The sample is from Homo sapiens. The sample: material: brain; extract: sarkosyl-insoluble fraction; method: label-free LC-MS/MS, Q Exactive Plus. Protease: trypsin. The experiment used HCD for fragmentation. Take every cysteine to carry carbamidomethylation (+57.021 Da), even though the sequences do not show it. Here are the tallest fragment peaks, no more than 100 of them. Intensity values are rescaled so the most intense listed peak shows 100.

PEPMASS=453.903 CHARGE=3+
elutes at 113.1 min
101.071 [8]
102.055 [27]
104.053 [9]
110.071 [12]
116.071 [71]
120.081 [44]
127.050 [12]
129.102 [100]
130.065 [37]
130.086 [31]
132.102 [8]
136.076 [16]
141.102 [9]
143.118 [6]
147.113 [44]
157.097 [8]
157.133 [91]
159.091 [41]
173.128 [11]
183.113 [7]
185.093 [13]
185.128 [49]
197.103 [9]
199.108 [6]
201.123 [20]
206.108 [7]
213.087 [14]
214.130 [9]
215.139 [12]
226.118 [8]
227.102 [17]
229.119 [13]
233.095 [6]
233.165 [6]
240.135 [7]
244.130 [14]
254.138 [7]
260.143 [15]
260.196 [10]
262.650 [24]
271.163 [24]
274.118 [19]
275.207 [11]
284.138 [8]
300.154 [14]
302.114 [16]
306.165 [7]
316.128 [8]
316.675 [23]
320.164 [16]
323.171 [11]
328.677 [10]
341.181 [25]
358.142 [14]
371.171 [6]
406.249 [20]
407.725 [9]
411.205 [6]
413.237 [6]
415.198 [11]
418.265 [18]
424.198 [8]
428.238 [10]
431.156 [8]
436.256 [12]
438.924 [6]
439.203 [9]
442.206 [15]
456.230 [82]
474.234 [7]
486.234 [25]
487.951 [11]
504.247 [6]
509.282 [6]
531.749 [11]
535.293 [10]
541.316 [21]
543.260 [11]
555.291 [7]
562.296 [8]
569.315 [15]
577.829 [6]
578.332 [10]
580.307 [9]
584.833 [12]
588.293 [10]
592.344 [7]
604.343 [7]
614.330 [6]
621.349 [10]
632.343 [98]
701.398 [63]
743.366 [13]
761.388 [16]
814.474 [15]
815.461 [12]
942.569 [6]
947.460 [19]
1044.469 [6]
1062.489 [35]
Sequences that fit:
1) IAIDWEPEMKK, very strong, 99%
Modified residues: none
Monoisotopic mass: 1358.6904 Da
Explained intensity: 42%
Bonds covered: 9 of 10
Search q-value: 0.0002
Protein match: Ubiquitin carboxyl-terminal hydrolase 11 (USP11, P51784)
Species: Homo sapiens
Stretches of unproven order: I1-A2
Fragment ions: 102.055 imm E, 104.053 imm M, 129.102 y(1)-H2O, 130.086 y(1)-NH3, 147.113 y(1), 157.133 a(2), 159.091 imm W, 185.128 b(2), 275.207 y(2), 300.154 internal AID, 316.675 y(5)++, 358.142 internal PEM, 406.249 y(3), 413.237 b(4), 415.198 internal IDW, 431.156 internal DWE, 474.234 y(7)++, 486.234 internal AIDW, 531.749 y(8)++, 535.293 y(4), 588.293 y(9)++, 614.330 y(5)-H2O, 632.343 y(5), 743.366 y(6)-H2O, 761.388 y(6), 947.460 y(7), 1044.469 y(8)-H2O, 1062.489 y(8)